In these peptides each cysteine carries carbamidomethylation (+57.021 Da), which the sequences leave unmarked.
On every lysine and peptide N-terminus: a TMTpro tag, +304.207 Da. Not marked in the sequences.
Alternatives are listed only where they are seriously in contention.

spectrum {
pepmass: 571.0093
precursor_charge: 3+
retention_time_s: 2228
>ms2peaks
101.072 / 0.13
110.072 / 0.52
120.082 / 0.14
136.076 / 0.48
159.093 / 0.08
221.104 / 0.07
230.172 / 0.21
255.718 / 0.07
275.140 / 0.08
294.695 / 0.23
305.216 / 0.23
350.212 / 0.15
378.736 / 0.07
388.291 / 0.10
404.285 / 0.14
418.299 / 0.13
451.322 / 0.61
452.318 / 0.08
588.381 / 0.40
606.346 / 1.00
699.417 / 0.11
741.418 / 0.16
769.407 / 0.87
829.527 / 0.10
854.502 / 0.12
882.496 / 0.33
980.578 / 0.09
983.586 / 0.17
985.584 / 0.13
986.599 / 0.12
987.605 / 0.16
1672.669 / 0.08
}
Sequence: VSDYILQHK
Assignment confidence: 99%
Modified residues: only the fixed ones
Theoretical neutral mass: 1709.9962 Da
Mass error: +5.8 ppm
Bond coverage: 6 of 8
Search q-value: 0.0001
Measured neutral mass: 1710.006 Da
What each peak is: imm Q at 101.072, imm H at 110.072, imm Y at 136.076, y2^2 at 294.695, tag ion at 305.216, y3-NH3^2 at 350.212, b1 at 404.285, y1 at 451.322, y2 at 588.381, b3 at 606.346, y3-NH3 at 699.417, a4 at 741.418, b4 at 769.407, y4 at 829.527, a5 at 854.502, b5 at 882.496

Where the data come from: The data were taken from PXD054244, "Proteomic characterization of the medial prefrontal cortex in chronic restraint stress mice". Sample organism: Mus musculus. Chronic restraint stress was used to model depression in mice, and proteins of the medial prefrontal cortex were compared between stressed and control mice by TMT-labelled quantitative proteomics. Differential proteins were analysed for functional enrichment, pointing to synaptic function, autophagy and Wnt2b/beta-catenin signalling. Sample conditions: material: medial prefrontal cortex. The peptides result from digestion with trypsin. Tandem mass spectra were obtained on Orbitrap Fusion Lumos.